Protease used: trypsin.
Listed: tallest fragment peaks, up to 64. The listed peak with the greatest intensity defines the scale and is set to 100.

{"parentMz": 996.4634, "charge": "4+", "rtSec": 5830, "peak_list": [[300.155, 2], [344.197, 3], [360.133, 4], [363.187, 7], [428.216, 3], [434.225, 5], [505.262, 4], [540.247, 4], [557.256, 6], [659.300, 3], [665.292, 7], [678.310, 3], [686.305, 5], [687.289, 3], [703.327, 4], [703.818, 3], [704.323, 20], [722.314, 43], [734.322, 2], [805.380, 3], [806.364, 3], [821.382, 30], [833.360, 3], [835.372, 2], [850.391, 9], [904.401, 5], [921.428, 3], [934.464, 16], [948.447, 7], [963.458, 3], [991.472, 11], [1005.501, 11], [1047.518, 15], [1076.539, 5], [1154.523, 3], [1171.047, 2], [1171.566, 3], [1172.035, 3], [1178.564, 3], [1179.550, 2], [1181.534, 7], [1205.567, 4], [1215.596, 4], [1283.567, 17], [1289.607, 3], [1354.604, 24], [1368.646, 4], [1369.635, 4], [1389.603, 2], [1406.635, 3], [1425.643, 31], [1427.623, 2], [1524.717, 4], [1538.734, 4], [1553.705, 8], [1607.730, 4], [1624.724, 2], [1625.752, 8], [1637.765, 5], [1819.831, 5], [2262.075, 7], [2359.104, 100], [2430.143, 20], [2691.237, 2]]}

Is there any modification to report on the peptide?
Reportable modification: yes; carbamidomethylation on C32.

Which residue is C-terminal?
Lysine [K].

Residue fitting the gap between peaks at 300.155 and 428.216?
The gap comes to 128.061. The residue that fits is glutamine (Q), residue mass 128.059.

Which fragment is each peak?
y3 +TDK at 363.187, y4 +A at 434.225, y5 +A at 505.262, y6 +C[Carbamidomethyl] at 665.292, y7 +G at 722.314, y8 +V at 821.382, y9 +I at 934.464, y10 +A at 1005.501, y11 +A at 1076.539, y12 +E at 1205.567, y13 +Y at 1368.646, y15 +GV at 1524.717, y22 at 2262.075, y23 +P at 2359.104, y24 +A at 2430.143, y26 +NF at 2691.237, b3 +LGE at 300.155, b4 +Q at 428.216, b5 +E at 557.256, b6 +F at 704.323, b8 +PF at 948.447, b9 +V at 1047.518, b10 +M at 1178.564, b12 +NN at 1406.635, b13 +F at 1553.705, b14 +A at 1624.724, b21²⁺ at 1179.550, b6-H2O at 686.305, b6-NH3 at 687.289, b12-NH3 at 1389.603, b14-NH3 at 1607.730, internal PFV at 344.197, internal MNN at 360.133, internal PPDMV at 540.247, internal PFVMNN at 703.327

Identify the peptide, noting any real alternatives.
- LGEQEFPFVMNNFAPPDMVGHTGVYEAAIVGC[Carbamidomethyl]AATDK 99%